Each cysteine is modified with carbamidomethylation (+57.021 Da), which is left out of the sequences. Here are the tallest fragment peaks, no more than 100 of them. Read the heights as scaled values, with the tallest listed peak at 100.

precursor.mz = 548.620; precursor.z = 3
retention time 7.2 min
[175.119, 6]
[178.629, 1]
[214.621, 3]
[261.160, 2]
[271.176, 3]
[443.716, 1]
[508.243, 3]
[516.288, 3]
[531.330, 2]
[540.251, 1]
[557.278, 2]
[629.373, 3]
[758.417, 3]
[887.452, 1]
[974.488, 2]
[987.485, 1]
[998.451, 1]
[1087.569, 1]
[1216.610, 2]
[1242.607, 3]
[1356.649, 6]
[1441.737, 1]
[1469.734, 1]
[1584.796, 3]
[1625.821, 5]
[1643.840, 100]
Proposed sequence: RRDELSEEINNLR - 90% / RREDLSEEINNLR - 5%
Another sequence also explains some of the peaks.
PTMs: none; Formula: C66H114N24O25; Calculated monoisotopic mass: 1642.8387 Da; Bond coverage: 10 of 12; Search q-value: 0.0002; Order taken from the database: R1-D3
Labelled peaks, taking the likeliest candidate:
175.119: y1
214.621: b3++
271.176: y2-NH3
508.243: b8++
516.288: y4
540.251: b4-NH3
557.278: b4
629.373: y5
758.417: y6
887.452: y7
974.488: y8
998.451: b8-NH3
1087.569: y9
1216.610: y10
1242.607: b10
1356.649: b11
1441.737: a12
1469.734: b12
1643.840: precursor

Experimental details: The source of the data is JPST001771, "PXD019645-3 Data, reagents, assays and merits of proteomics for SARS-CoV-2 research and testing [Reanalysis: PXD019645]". Sample details: material: cells. enzyme=trypsin. Acquisition instrument: Orbitrap Fusion Lumos.